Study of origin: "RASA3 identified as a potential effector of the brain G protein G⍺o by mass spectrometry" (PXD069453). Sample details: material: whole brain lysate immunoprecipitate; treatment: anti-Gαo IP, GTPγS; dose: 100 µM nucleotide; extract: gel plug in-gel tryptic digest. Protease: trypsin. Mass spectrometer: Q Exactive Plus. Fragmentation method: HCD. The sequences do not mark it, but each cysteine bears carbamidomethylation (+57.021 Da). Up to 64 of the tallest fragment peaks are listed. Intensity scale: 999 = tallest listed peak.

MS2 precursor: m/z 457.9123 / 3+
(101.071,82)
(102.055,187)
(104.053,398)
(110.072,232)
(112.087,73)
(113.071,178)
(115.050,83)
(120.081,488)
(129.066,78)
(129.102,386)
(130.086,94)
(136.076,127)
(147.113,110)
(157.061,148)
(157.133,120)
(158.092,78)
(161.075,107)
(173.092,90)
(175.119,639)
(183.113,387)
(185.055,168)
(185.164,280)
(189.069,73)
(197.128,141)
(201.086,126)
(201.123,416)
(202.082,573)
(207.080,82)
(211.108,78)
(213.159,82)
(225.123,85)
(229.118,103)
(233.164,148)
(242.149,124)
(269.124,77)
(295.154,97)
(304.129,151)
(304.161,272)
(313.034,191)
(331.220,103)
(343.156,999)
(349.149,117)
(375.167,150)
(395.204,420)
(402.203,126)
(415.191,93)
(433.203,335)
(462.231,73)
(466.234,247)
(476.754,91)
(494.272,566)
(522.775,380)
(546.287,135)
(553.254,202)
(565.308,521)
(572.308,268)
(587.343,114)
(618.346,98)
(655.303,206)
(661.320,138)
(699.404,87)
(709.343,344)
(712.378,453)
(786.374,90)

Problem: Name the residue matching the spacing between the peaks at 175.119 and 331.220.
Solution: The residue mass of arginine (R) is 156.101, which matches the gap of 156.101.

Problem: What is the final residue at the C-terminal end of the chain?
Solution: R, arginine.

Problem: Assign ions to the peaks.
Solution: immonium Q at 101.071, a1 at 102.055, immonium R-NH3 at 112.087, y1-NH3 at 158.092, y1 at 175.119, a2 at 201.123, b2-H2O at 211.108, b2 at 229.118, y4 2+ at 295.154, y2 at 331.220, y6 2+ at 402.203, int EER at 415.191, y7 2+ at 466.234, y8 2+ at 522.775, y9 2+ at 572.308, y6-NH3 at 786.374

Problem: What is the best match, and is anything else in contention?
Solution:
  EVVLQVDEERR | confident, 99%

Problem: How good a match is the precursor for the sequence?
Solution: The theoretical m/z is 457.9124, which gives an error of -0.2 ppm.

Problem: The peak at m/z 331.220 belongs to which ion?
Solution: m/z: 331.220 | Ion: y2 | Description: the last 2 residues (RR), charge 1+

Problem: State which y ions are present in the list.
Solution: y1, y2, y4, y6, y7, y8 and y9.